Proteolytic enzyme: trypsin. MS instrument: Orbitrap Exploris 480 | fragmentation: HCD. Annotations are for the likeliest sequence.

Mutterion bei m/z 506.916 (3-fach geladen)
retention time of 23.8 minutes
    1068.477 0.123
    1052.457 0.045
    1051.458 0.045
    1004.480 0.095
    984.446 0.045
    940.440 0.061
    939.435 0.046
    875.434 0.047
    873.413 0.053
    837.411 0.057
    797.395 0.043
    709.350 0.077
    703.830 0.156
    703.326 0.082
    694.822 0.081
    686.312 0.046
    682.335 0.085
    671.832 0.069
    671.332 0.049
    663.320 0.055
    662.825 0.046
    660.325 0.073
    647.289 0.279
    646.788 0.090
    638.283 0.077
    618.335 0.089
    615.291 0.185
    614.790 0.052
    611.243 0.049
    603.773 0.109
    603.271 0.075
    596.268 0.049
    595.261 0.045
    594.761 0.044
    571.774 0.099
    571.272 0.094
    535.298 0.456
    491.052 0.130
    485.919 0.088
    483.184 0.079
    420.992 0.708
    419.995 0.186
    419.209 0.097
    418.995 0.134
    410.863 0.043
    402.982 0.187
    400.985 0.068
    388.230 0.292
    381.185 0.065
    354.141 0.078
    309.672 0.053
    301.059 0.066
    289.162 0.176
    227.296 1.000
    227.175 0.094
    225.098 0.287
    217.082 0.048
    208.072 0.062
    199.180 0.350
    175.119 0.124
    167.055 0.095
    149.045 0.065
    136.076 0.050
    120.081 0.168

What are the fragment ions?
175.12 y1 +R | 289.16 y2 +N | 388.23 y3 +V | 535.30 y4 +F | 682.34 y5 +M[Oxidation] | 939.44 y7 +EQ | 1068.48 y8 +E | 603.27 y9²⁺ +H | 646.79 y10²⁺ +S | 703.33 y11²⁺ +L | 227.18 b2 +IL | 709.35 b6 | 837.41 b7 +Q | 419.21 b7²⁺ | 984.45 b8 +M[Oxidation] | 618.34 y5-CH4SO | 875.43 y7-CH4SO | 1004.48 y8-CH4SO | 1051.46 y8-NH3 | 571.27 y9-CH4SO²⁺ | 594.76 y9-NH3²⁺ | 614.79 y10-CH4SO²⁺ | 671.33 y11-CH4SO²⁺ | 694.82 y11-NH3²⁺ | 199.18 a2 | 354.14 internal SHE | 483.18 internal SHEE | 120.08 imm F | 571.77 y9-CH4SO²⁺ isotope | 595.26 y9-NH3²⁺ isotope | 603.77 y9²⁺ isotope | 671.83 y11-CH4SO²⁺ isotope | 1052.46 y8-NH3 isotope

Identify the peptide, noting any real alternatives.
{"ILSHEEQM[Oxidation]FVNR": "99%"}

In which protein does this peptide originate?
Versican core protein (VCAN, P13611), residues 3207 to 3218.

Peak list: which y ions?
y1, y2, y3, y4, y5, y7, y8, y9, y10 and y11.

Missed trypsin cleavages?
None.